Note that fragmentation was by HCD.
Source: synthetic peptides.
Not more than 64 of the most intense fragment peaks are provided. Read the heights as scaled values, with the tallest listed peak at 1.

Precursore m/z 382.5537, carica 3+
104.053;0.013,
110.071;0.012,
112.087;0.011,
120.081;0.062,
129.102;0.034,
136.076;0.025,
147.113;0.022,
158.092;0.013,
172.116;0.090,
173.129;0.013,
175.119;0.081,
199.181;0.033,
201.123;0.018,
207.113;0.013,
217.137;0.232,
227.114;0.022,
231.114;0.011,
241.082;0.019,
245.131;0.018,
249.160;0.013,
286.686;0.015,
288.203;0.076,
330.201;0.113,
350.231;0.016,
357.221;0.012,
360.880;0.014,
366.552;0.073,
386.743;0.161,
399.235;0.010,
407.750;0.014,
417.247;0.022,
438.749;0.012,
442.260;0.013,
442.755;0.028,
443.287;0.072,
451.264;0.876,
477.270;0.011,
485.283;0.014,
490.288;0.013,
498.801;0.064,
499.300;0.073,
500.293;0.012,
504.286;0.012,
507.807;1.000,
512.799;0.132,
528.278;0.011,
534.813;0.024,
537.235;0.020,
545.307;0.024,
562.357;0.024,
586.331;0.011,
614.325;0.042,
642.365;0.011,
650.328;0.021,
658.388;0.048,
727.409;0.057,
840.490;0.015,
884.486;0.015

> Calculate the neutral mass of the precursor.
It comes to 1144.639 Da, via (m/z − 1.00728) × 3.

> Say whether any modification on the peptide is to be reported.
Modifications to report: none.

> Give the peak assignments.
175.119 y1, 288.203 y2, 417.247 y3, 545.307 y4, 658.388 y5, 407.750 y6(2+), 451.264 y7(2+), 507.807 y8(2+), 245.131 b2, 158.092 y1-17, 399.235 y3-18, 528.278 y4-17, 442.260 y7-18(2+), 442.755 y7-17(2+), 498.801 y8-18(2+), 477.270 b8-18(2+), 217.137 a2, 173.129 LS-28 internal, 201.123 LS internal, 485.283 SRLQ internal, 104.053 imm(M), 112.087 imm(R-17), 499.300 y8-18(2+) 13C

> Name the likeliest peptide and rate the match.
MLSRLQELR
Estimated confidence: confident, 99%

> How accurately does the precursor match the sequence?
By calculation the m/z is 382.5535, which means an error of +0.5 ppm.